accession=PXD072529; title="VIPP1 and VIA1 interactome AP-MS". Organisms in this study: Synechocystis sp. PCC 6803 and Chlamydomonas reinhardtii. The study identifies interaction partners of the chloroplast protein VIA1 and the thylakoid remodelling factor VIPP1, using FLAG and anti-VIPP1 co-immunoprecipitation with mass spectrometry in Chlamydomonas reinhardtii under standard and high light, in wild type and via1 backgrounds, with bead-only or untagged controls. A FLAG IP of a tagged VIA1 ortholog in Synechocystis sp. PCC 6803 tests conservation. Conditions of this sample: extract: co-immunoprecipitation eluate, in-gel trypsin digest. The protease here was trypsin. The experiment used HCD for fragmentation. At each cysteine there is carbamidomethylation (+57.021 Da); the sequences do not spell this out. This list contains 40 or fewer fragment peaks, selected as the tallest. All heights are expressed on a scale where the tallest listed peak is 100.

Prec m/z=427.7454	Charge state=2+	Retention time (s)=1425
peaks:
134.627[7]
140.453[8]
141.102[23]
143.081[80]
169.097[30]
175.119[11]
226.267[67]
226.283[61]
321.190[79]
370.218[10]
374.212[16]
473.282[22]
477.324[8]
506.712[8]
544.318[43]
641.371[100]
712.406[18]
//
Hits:
1. AAAPAVQAR	99%
Molecular formula: C36H63N13O11; Calculated mass: 853.4770 Da; Share of listed intensity explained: 71%; Cleavages seen: 6 of 8; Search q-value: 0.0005; Source protein: rRNA methyltransferase 1, mitochondrial (CHLRE_13g566150v5, A0A2K3CZB4); Location: 213-221; Taxon: Chlamydomonas reinhardtii; Precursor neutral mass: 853.476 Da
Assignments:
int(AP-CO) 141.102
b2 143.081
int(AP) 169.097
y1 175.119
y6^2+ 321.190
y3 374.212
y4 473.282
y5 544.318
y6 641.371
y7 712.406